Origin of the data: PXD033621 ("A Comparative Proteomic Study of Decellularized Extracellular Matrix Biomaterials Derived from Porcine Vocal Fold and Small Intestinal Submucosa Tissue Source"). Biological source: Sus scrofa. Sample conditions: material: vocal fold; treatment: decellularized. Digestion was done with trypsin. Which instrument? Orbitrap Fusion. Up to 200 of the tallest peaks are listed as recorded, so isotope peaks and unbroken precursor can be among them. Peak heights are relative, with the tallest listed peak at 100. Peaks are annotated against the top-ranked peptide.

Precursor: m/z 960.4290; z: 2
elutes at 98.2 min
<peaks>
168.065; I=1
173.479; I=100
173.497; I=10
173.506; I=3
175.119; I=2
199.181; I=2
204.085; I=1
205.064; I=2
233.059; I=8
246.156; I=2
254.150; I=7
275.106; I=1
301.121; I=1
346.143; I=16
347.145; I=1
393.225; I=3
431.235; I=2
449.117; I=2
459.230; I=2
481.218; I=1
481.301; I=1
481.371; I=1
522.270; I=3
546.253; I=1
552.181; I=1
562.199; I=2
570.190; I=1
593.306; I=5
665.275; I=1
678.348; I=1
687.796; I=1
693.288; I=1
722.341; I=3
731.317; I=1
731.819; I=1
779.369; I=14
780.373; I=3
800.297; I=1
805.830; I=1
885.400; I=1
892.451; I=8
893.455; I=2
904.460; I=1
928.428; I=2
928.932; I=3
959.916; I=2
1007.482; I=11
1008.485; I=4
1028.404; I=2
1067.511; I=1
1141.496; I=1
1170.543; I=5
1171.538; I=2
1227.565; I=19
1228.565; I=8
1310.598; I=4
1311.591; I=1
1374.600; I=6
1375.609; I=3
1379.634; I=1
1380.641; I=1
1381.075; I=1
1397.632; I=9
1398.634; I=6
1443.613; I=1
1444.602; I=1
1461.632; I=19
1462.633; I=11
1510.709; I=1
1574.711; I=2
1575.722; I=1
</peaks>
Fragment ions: 175.119 -> y1 +R, 246.156 -> y2 +A, 393.225 -> y3 +F, 522.270 -> y4 +E, 593.306 -> y5 +A, 722.341 -> y6 +E, 779.369 -> y7 +G, 892.451 -> y8 +L, 1007.482 -> y9 +D, 1170.543 -> y10 +Y, 1227.565 -> y11 +G, 1374.600 -> y12 +M(ox), 687.796 -> y12++, 1461.632 -> y13 +S, 731.317 -> y13++, 1574.711 -> y14 +I, 233.059 -> b2 +AC(cm), 346.143 -> b3 +L, 459.230 -> b4 +I, 546.253 -> b5 +S, 693.288 -> b6 +M(ox), 1028.404 -> b9 +GYD, 1141.496 -> b10 +L, 1310.598 -> y12-CH4SO, 1397.632 -> y13-CH4SO, 1443.613 -> y13-H2O, 1510.709 -> y14-CH4SO, 205.064 -> a2, 431.235 -> a4, 928.428 -> prec-CH4SO++, 275.106 -> internal-C(cm)L, 347.145 -> b3 M+1, 731.819 -> y13++ M+1, 780.373 -> y7 M+1, 893.455 -> y8 M+1, 928.932 -> prec-CH4SO++ M+1, 1008.485 -> y9 M+1, 1171.538 -> y10 M+1, 1228.565 -> y11 M+1, 1311.591 -> y12-CH4SO M+1, 1375.609 -> y12 M+1, 1398.634 -> y13-CH4SO M+1, 1462.633 -> y13 M+1, 1575.722 -> y14 M+1
Call: AC(cm)LISM(ox)GYDLGEAEFAR [99%]
PTMs: carboxymethylation on C2 and oxidation on M6; Monoisotopic mass: 1918.8441 Da; Bonds covered: 15 of 16; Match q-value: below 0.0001; Source protein: Actinin alpha 2 (ACTN2, A0A8D1QD64); Residues: 780-796; Protein's organism: Sus scrofa; Residues the ladder does not order: A1-C2